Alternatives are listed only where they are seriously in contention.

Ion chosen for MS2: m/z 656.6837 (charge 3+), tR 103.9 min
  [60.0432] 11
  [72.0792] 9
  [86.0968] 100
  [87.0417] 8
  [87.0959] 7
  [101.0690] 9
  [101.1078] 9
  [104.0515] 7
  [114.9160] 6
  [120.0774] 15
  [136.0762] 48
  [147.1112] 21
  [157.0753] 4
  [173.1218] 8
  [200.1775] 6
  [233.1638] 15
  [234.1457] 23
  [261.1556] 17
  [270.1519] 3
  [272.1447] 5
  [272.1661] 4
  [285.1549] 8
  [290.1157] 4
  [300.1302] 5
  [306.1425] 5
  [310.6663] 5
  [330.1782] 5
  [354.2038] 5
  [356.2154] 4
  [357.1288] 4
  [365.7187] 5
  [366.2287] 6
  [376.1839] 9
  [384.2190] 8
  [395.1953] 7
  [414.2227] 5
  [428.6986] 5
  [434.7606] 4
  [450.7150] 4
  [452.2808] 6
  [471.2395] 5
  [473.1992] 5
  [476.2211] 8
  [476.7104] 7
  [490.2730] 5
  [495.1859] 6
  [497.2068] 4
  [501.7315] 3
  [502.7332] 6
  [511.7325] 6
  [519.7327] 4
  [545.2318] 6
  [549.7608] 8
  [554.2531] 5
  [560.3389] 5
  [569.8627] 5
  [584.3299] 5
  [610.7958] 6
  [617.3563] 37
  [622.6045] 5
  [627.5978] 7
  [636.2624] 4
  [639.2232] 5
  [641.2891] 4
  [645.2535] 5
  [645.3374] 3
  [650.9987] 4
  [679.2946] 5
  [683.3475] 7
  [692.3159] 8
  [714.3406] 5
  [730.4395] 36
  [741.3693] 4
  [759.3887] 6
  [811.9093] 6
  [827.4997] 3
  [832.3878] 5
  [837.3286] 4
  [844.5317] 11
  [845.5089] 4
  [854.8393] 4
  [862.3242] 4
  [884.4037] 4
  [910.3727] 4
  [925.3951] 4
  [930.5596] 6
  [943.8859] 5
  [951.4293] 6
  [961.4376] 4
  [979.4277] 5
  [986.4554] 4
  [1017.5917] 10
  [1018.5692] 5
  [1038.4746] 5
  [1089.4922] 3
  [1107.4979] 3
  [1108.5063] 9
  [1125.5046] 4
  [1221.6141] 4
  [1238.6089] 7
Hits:
- FLDINQGYSSLLGNVLSK (confidence 0.99)
Modifications: none; Theoretical neutral mass: 1967.0364 Da; Explained intensity: 54%; Cleavages seen: 10 of 17; Protein: ABC transporter substrate-binding protein (BM92_19575, M0IQ54); Location: 162-179; Order not fixed by the main ion series: F1-L2, I4-Y8, N14-L16
Peak identities: {"L/I immonium": 86.10, "Y immonium": 136.08, "y6": 617.36, "y7": 730.44, "y2": 234.15, "y1": 147.11, "b2": 261.16, "a2": 233.16, "F immonium": 120.08, "S immonium": 60.04, "y10": 1017.59, "b3": 376.18, "Q immonium": 101.07, "V immonium": 72.08, "b10-NH3": 1108.51, "K immonium": 101.11, "internal-LGNV": 384.22, "internal-LGN": 285.15, "b11": 1238.61, "y9": 930.56, "y5": 560.34, "internal-NQG": 300.13, "b9": 1038.47, "y7(2+)": 365.72, "b6-NH3": 714.34, "b10": 1125.50, "precursor-NH3(3+)": 651.00, "b10-H2O": 1107.50}

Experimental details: Sample organism: Haloferax mediterranei ATCC 33500. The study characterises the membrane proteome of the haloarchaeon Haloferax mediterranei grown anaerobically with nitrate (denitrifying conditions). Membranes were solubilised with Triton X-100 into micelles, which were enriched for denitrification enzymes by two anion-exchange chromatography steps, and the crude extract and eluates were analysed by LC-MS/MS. The sample: strain: R-4 (ATCC 33500); material: membrane fraction (detergent micelles); genotype: wild type; treatment: anaerobic with 50 mM nitrate (denitrifying); time: 6 days anaerobic incubation; medium: 20% salt water with 0.5% yeast extract; extract: Triton X-100 solubilised membrane proteins; method: reversed-phase peptide LC, positive ESI QTOF, Auto MS/MS. Digest: trypsin. Fragmentation | CID.